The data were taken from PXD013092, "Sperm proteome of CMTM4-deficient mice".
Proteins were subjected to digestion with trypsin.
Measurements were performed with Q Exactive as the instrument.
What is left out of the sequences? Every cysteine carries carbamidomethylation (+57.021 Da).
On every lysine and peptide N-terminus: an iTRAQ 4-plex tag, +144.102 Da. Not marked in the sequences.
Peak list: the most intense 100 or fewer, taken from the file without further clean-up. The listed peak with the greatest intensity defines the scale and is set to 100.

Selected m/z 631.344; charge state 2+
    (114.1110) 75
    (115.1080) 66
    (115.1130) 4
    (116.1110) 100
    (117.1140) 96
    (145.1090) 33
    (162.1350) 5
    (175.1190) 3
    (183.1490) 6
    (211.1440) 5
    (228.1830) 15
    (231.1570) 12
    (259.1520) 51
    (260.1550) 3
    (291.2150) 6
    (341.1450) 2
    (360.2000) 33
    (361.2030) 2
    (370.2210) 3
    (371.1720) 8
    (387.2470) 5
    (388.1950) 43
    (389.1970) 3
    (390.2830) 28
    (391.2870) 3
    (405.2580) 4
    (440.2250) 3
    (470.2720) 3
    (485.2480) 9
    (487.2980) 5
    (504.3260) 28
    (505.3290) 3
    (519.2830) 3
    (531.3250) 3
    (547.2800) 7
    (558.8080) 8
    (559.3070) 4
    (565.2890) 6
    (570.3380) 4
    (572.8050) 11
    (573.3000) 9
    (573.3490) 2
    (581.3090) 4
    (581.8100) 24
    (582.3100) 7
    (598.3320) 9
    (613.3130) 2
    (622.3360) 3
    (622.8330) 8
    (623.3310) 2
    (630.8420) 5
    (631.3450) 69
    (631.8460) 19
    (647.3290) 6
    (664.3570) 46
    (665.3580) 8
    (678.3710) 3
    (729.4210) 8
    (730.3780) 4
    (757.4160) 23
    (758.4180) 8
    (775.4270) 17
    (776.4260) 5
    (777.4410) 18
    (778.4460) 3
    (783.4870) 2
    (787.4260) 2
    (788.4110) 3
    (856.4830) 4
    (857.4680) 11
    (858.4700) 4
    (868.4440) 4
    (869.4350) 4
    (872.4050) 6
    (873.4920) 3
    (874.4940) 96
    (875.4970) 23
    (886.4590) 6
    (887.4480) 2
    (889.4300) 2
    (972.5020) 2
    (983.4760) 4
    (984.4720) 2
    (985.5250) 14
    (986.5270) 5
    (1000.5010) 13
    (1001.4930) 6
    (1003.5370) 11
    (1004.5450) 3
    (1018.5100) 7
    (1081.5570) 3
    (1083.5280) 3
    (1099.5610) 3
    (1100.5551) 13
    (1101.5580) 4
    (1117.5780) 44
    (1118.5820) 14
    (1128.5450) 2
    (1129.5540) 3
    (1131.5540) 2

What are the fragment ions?
390.28 is y2; 504.33 is y3; 664.36 is y4; 777.44 is y5; 874.49 is y6; 1003.54 is y7; 259.15 is b1; 388.20 is b2; 485.25 is b3; 598.33 is b4; 872.41 is b6; 572.81 is b7++; 487.30 is y3-NH3; 647.33 is y4-NH3; 857.47 is y6-NH3; 985.53 is y7-H2O; 371.17 is b2-NH3; 581.31 is b4-NH3; 231.16 is a1; 360.20 is a2; 570.34 is a4; 622.34 is p-H2O++; 622.83 is p-NH3++; 631.35 is p++; 183.15 is internal-PL-CO; 211.14 is internal-PL; 387.25 is internal-NK; 547.28 is internal-CNK; 757.42 is internal-PLCNK; 145.11 is tag ion; 114.11 is tag reporter; 115.11 is tag reporter; 115.11 is tag reporter; 116.11 is tag reporter; 117.11 is tag reporter; 260.16 is b1 isotope; 361.20 is a2 isotope; 389.20 is b2 isotope; 391.29 is y2 isotope; 505.33 is y3 isotope; 623.33 is p-NH3++ isotope; 631.85 is p++ isotope; 665.36 is y4 isotope; 758.42 is internal-PLCNK isotope; 778.45 is y5 isotope; 858.47 is y6-NH3 isotope; 875.50 is y6 isotope; 986.53 is y7-H2O isotope; 1004.55 is y7 isotope

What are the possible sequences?
NEPLCNKV
Assignment confidence: near certain, 99%
Could also be: none close

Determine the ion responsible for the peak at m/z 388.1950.
Identity of m/z 388.1950: b2 - the first 2 residues (NE), charge 1+.

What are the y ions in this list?
y2, y3, y4, y5, y6 and y7.